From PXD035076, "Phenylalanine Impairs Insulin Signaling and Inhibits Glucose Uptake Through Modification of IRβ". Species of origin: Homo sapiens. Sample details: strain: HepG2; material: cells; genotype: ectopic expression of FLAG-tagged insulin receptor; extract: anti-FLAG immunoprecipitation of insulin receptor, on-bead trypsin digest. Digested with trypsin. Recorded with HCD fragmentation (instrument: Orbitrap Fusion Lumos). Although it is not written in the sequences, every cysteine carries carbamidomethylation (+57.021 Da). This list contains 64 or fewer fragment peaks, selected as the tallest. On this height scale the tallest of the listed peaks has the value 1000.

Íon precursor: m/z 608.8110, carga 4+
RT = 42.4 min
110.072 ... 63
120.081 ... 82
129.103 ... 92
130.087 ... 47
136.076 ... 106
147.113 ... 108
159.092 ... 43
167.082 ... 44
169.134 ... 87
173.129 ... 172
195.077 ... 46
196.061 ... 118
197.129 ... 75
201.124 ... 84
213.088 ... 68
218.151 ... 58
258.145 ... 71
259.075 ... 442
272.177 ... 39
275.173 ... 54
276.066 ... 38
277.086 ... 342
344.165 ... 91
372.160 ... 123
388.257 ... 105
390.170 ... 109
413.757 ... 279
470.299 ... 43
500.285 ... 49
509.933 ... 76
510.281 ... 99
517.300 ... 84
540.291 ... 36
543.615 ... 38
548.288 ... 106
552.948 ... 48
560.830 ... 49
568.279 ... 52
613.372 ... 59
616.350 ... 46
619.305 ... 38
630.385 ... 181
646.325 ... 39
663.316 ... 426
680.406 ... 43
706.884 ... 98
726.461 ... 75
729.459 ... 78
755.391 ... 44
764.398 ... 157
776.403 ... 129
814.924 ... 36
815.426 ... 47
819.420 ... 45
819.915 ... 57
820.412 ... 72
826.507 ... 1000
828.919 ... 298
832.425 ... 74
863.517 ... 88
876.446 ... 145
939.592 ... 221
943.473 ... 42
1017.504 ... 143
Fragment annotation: 147.113 [y1], 275.173 [y2], 388.257 [y3], 548.288 [y4], 663.316 [y5], 776.403 [y6], 500.285 [b4], 613.372 [b5], 726.461 [b6], 863.517 [b7], 560.830 [b9++], 706.884 [b11++], 764.398 [b12++], 509.933 [b12+++], 828.919 [b13++], 552.948 [b13+++], 129.103 [y1-H2O], 130.087 [y1-NH3], 258.145 [y2-NH3], 755.391 [b12-H2O++], 819.915 [b13-H2O++], 820.412 [b13-NH3++], 110.072 [immonium H], 136.076 [immonium Y]
Suggested sequence: TRLELLHKEYEDEIDCLQK
Probability: 99%
Alternative assignments: none found
Modified residues: only the fixed ones | Chemical formula: C105H170N28O36S | Theoretical neutral mass: 2431.2053 Da | Backbone bonds with an ion: 13 of 18 | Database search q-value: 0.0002 | Species: Homo sapiens | Observed mass: 2431.215 Da
Probably mixed in: EM[+15.9949]LPVLEAVAK, 2+, precursor 608.34. Ions: 218.151 [y2], 277.086 [b2], 390.170 [b3], 517.300 [y5], 630.385 [y6], 826.507 [y8], 939.592 [y9]